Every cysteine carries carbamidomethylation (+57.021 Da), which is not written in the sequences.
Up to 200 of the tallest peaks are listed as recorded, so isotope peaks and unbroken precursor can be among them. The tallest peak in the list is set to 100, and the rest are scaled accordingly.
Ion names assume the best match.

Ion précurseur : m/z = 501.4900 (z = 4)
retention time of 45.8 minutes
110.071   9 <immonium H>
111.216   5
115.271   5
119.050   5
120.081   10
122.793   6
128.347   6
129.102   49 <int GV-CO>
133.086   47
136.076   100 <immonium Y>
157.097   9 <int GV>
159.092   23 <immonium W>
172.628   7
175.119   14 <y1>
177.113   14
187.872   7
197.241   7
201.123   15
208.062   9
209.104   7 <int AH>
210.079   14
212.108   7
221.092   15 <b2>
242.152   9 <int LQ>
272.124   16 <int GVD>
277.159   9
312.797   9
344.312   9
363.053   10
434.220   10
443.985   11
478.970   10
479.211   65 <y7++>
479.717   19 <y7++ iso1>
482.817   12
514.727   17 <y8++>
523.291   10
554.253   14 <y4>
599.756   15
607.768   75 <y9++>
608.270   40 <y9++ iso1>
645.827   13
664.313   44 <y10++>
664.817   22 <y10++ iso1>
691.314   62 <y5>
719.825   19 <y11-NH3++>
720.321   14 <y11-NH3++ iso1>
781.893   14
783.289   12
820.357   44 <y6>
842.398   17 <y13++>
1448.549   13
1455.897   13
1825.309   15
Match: YGVDLQLWAHEHSYER
ID confidence: secure, 99%
Mods: none
Chemical formula: C91H127N25O27
Theoretical neutral mass: 2001.9333 Da
Error: -1.2 ppm
Share of listed intensity explained: 67%
Taxon: Homo sapiens
Stretches of unproven order: Y1-G2, D4-Q6, S13-E15

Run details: Source species: Homo sapiens. Proteolysis was carried out with trypsin. Which fragmentation method? HCD.